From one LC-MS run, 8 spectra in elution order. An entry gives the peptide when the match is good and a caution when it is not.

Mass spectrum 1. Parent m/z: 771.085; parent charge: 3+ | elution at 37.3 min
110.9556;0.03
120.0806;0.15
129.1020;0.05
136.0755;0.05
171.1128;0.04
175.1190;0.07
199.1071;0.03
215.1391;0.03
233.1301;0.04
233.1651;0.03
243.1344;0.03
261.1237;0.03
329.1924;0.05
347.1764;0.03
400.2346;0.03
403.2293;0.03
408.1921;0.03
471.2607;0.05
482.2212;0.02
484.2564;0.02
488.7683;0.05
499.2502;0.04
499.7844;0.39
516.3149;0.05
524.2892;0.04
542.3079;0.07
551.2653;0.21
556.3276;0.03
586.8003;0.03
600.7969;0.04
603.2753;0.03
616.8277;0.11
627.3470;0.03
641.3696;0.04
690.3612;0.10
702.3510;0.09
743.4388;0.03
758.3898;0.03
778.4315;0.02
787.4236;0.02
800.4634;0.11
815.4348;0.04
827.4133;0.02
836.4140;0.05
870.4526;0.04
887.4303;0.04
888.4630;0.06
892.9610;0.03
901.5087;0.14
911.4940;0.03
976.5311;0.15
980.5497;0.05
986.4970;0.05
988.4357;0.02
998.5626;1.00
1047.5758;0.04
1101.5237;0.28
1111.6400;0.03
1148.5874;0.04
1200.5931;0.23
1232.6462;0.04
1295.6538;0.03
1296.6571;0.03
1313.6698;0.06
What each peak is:
175.1190,y1+ +R
403.2293,y3+ +ID
516.3149,y4+ +L
743.4388,y6+ +NL
800.4634,y7+ +G
901.5087,y8+ +T
998.5626,y9+ +P
499.7844,y9++
1111.6400,y10+ +I
556.3276,y10++
171.1128,b2+ +LG
499.2502,b5+ +DNV
627.3470,b6+ +K
758.3898,b7+ +M
887.4303,b8+ +E
986.4970,b9+ +V
1101.5237,b10+ +D
551.2653,b10++
1200.5931,b11+ +V
600.7969,b11++
1313.6698,b12+ +I
980.5497,y9-H2O+
482.2212,b5-NH3+
1296.6571,b12-NH3+
199.1071,internal PT
Match: LGDNVKMEVDVIPTGNLLIDR (almost certain, 99%)
Calculated mass: 2310.2253 Da
Protein: Protein RecA (recA, B2UPW5)
Location: 41-61
Neutral mass: 2310.233 Da
Probable co-eluting peptide: EISKETVTPYFIEYFGQAPTHVAAAPGR, charge 4, m/z 770.65; its peaks: b2+ 243.1344, y3+ 329.1924, y6+ 542.3079, y7+ 641.3696, y8+ 778.4315, b7+ 787.4236, b8+ 888.4630, y10+ 976.5311, y11+ 1047.5758, b10+ 1148.5874, y13+ 1232.6462, b11+ 1295.6538

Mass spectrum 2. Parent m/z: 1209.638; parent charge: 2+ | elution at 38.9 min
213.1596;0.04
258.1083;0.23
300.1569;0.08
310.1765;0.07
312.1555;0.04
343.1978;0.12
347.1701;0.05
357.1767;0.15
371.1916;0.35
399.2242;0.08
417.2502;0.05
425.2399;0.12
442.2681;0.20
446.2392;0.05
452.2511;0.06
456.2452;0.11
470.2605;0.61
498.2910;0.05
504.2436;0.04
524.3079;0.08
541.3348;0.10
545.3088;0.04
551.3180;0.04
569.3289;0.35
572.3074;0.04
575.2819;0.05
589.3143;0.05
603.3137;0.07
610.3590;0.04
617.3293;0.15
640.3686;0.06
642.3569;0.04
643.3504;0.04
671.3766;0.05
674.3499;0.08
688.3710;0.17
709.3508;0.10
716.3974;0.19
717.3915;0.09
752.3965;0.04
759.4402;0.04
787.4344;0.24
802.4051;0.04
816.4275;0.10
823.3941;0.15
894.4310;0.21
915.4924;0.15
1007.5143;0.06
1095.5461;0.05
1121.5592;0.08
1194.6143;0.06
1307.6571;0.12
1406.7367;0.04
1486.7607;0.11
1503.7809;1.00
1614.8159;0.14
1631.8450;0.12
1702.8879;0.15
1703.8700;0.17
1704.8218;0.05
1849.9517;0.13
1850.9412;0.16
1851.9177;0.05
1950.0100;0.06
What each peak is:
310.1765,y2+ +YK
709.3508,y6+
823.3941,y7+ +N
894.4310,y8+ +A
1007.5143,y9+ +I
1121.5592,y10+ +N
1307.6571,y12+ +VS
1406.7367,y13+ +V
1503.7809,y14+ +P
752.3965,y14++
1631.8450,y15+ +Q
816.4275,y15++
1702.8879,y16+ +A
1849.9517,y17+ +F
258.1083,b3+ +AGE
371.1916,b4+ +I
470.2605,b5+ +V
569.3289,b6+ +V
716.3974,b7+ +F
787.4344,b8+ +A
915.4924,b9+ +Q
1486.7607,y14-NH3+
1614.8159,y15-NH3+
452.2511,b5-H2O+
551.3180,b6-H2O+
343.1978,a4+
442.2681,a5+
541.3348,a6+
759.4402,a8+
213.1596,internal IV
300.1569,internal GEI
347.1701,internal FAQ
399.2242,internal GEIV
417.2502,internal VVFA
446.2392,internal VFAQ
610.3590,internal PVVSNI
1850.9412,y17+ 13C
Match: AGEIVVFAQPVVSNIANGNEVYK (almost certain, 99%)
Calculated mass: 2417.2591 Da
Protein: Verru_Chthon cassette protein A (Amuc_0172, B2ULX2)
Location: 563-585
Neutral mass: 2417.261 Da

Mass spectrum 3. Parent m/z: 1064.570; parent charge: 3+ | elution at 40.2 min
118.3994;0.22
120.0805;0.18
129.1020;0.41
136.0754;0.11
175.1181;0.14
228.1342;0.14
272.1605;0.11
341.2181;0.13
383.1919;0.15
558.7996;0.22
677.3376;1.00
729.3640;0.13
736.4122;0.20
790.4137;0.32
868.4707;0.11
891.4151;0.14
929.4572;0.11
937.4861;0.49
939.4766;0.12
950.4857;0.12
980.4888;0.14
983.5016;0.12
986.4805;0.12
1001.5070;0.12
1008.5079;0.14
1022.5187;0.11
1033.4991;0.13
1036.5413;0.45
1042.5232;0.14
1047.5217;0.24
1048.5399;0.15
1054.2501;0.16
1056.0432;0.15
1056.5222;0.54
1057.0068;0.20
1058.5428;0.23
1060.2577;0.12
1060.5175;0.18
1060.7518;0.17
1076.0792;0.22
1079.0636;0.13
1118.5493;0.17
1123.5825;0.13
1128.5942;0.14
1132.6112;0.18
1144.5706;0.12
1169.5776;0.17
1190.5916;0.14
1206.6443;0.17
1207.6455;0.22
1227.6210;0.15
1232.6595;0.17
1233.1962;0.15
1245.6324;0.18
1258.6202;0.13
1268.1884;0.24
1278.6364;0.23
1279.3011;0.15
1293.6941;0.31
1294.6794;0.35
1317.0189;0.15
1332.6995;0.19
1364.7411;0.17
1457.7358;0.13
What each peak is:
175.1181,y1+ +R
677.3376,y6+
790.4137,y7+ +L
937.4861,y8+ +F
1036.5413,y9+ +V
1206.6443,y11+ +GI
1293.6941,y12+ +S
1364.7411,y13+ +A
272.1605,b3+ +GLT
929.4572,b9+
1042.5232,b10+ +L
1132.6112,y10-NH3+
383.1919,b4-H2O+
120.0805,immonium F
136.0754,immonium Y
1207.6455,y11+ 13C
Match: GLTEEQASLLKGMVKNQASGIVFLPGYQGR (highly likely, 90%)
Calculated mass: 3190.6809 Da
Protein: VWFA domain-containing protein (Amuc_0136, B2ULT6)
Location: 379-408
Neutral mass: 3190.688 Da

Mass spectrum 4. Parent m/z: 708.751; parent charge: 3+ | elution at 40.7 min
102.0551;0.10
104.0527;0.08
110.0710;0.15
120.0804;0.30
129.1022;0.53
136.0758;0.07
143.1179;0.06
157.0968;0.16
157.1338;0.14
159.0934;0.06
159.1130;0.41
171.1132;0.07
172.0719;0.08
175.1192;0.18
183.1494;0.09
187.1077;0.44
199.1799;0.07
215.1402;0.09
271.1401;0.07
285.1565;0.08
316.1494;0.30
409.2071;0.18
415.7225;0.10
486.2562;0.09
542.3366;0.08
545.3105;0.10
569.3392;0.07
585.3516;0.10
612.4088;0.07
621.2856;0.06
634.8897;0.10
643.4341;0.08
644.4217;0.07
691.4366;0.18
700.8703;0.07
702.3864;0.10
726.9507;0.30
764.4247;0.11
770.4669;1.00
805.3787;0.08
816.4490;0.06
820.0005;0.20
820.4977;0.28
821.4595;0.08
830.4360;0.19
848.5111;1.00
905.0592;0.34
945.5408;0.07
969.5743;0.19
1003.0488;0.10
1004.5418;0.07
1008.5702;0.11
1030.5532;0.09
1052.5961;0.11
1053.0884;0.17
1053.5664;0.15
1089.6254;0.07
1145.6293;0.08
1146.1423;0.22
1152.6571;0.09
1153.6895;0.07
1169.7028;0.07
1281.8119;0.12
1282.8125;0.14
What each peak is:
175.1192,y1+ +R
644.4217,y5+
1169.7028,y10+
585.3516,y10++
634.8897,y11++ +V
691.4366,y12++ +I
726.9507,y13++ +A
770.4669,y14++ +S
820.0005,y15++ +V
848.5111,y16++ +G
905.0592,y17++ +L
969.5743,y18++ +E
187.1077,b2+ +SV
316.1494,b3+ +E
486.2562,b5+ +LG
1052.5961,b11+
159.1130,a2+
129.1022,internal GV-CO
143.1179,internal LG-CO
157.0968,internal GV
171.1132,internal LG
215.1402,internal TI
102.0551,immonium E
820.4977,y15++ 13C
Match: SVELGVSAIVPLVTDRTIVR (almost certain, 99%)
Calculated mass: 2123.2314 Da
Protein: Ribosomal RNA small subunit methyltransferase E (Amuc_1461, B2UL10)
Location: 97-116
Neutral mass: 2123.231 Da

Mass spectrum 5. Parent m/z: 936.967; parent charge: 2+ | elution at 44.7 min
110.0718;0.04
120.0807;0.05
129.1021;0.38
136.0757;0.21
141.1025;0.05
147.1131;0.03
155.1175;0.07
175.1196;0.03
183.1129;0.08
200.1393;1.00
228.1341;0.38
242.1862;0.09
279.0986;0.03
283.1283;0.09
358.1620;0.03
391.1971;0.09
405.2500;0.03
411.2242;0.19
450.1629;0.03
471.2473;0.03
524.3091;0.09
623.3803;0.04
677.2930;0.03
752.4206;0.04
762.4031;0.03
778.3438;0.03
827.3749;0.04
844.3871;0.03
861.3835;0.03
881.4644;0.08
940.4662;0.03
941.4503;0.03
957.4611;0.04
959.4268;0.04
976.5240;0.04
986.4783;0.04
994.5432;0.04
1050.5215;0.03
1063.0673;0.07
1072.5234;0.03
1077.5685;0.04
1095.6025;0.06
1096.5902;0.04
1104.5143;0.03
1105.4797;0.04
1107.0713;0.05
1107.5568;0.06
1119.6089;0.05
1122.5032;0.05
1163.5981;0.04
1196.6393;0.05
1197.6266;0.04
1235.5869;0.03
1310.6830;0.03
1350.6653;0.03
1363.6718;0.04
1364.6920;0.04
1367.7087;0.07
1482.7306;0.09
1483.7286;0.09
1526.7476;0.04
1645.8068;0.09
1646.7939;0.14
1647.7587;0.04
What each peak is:
283.1283,y2+ +YT
411.2242,y3+ +K
524.3091,y4+ +L
623.3803,y5+ +V
752.4206,y6+ +E
881.4644,y7+ +E
994.5432,y8+ +I
1095.6025,y9+ +T
1196.6393,y10+ +T
1310.6830,y11+ +N
1367.7087,y12+ +G
1482.7306,y13+ +D
1645.8068,y14+ +Y
228.1341,b2+ +NI
391.1971,b3+ +Y
677.2930,b6+ +DGN
778.3438,b7+ +T
976.5240,y8-H2O+
1077.5685,y9-H2O+
1350.6653,y12-NH3+
861.3835,b8-H2O+
200.1393,a2+
242.1862,internal LK
279.0986,internal YD
358.1620,internal EEV
405.2500,internal LKY
450.1629,internal YDGN
471.2473,internal IEEV
136.0757,immonium Y
1483.7286,y13+ 13C
Match: NIYDGNTTIEEVLKYT (almost certain, 99%)
Calculated mass: 1871.9153 Da
Protein: Type II secretion system protein E (Amuc_1585, B2ULL8)
Location: 537-552
Neutral mass: 1871.919 Da

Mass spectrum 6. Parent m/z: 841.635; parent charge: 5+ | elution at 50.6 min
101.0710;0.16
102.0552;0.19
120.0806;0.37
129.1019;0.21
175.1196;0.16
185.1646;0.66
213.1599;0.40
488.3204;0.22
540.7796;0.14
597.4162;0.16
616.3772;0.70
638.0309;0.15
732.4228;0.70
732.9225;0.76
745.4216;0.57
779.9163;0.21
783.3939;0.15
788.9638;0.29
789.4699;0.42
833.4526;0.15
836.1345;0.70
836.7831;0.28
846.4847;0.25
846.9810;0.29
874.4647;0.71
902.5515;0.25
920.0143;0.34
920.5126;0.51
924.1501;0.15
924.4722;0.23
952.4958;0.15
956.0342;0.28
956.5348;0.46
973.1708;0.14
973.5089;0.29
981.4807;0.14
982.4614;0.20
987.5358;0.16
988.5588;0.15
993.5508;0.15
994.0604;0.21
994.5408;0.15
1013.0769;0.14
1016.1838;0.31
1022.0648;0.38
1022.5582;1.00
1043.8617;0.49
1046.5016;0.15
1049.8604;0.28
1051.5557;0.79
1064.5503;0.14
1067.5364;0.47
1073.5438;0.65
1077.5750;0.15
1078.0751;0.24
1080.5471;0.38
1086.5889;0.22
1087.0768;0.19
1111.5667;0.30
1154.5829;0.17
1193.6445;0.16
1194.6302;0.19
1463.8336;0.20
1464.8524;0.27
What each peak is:
175.1196,y1+ +R
488.3204,y4+ +TLV
616.3772,y6+ +GA
745.4216,y7+ +E
874.4647,y8+ +E
956.0342,b18++
102.0552,immonium E
120.0806,immonium F
956.5348,b18++ 13C
Match: LRELKEVLSGRGGATLTELSMGMSHDFETAIEEGATLVR (about even, 60%)
Neutral mass: 4203.139 Da
Probable co-eluting peptide: VLTMDLHAAQIQGFFDIPVDHLYAAPVLIR, charge 4, m/z 841.70; its peaks: b2+ 213.1599, y8+ 902.5515, b9+ 952.4958, b10+ 1080.5471, b11+ 1193.6445, y13+ 1463.8336

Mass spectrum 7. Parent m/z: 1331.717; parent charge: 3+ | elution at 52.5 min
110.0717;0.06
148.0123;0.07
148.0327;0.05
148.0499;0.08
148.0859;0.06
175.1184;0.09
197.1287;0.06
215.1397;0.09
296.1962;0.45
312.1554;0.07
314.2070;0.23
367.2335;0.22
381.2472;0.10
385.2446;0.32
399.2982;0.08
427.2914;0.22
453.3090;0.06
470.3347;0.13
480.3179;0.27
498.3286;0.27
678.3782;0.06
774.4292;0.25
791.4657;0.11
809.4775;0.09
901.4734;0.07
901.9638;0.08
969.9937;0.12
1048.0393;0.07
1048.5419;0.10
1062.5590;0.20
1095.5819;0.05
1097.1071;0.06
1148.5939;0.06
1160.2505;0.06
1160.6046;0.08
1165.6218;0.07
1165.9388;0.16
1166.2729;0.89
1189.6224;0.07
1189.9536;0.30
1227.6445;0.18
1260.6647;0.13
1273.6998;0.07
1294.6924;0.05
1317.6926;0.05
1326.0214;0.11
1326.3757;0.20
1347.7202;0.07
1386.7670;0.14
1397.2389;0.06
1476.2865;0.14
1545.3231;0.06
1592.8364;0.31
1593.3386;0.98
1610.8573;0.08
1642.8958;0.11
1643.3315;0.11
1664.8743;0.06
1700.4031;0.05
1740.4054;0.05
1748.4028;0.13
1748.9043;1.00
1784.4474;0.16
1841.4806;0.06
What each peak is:
175.1184,y1+ +R
774.4292,y7+
1273.6998,y12+
1386.7670,y13+ +L
1664.8743,y15+ +YD
901.4734,y16++ +H
969.9937,y17++ +H
1048.0393,y19++ +GV
1592.8364,y30++
1748.4028,y33++ +PDV
215.1397,b2+ +LT
314.2070,b3+ +V
427.2914,b4+ +L
498.3286,b5+ +A
809.4775,b8+ +PDV
197.1287,b2-H2O+
296.1962,b3-H2O+
480.3179,b5-H2O+
791.4657,b8-H2O+
399.2982,a4+
470.3347,a5+
1326.0214,precursor-NH3+++
312.1554,internal PDV
381.2472,internal VLAP
385.2446,internal TVLA
110.0717,immonium H
1048.5419,y19++ 13C
1593.3386,y30++ 13C
Match: LTVLAPDVPHSAVVSVLAEGVHHYDLGTLLDQMGIAVR (highly likely, 90%)
Calculated mass: 3992.1194 Da
Protein: Cysteine desulfurase (Amuc_0193, B2UM88)
Location: 324-361
Neutral mass: 3992.129 Da

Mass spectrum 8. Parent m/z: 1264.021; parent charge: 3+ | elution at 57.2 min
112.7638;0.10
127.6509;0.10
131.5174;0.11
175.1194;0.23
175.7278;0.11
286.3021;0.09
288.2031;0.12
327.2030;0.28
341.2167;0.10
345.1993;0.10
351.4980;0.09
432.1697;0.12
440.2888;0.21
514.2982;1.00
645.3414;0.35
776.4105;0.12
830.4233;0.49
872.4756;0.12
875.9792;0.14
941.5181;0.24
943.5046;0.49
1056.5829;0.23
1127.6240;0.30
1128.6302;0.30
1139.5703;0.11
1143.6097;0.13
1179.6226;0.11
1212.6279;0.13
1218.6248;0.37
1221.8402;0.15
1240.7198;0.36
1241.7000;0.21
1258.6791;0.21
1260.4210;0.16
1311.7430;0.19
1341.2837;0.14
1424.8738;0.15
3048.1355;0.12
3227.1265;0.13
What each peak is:
175.1194,y1+ +R
288.2031,y2+ +I
514.2982,y4+ +PE
645.3414,y5+ +M
830.4233,y7+ +NA
943.5046,y8+ +L
1056.5829,y9+ +I
1127.6240,y10+ +A
1240.7198,y11+ +L
1311.7430,y12+ +A
327.2030,b3+ +VVQ
440.2888,b4+ +L
941.5181,b8+
875.9792,b15++
341.2167,internal VQL
1128.6302,y10+ 13C
Match: VVQLVSEWKPENLLDLATGTGDLALAILNAMPEIR (highly likely, 90%)
Calculated mass: 3789.0386 Da
Protein: Demethylmenaquinone methyltransferase (menG, B2ULA5)
Location: 37-71
Neutral mass: 3789.041 Da

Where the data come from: The sample under study is from Akkermansia muciniphila ATCC BAA-835. Sample details: strain: MucT (ATCC BAA-835); material: cells; medium: basal medium; treatment: vehicle control; time: 12 h. Proteolysis was carried out with trypsin. The instrument in this experiment was Orbitrap Exploris 480; ions were fragmented by HCD.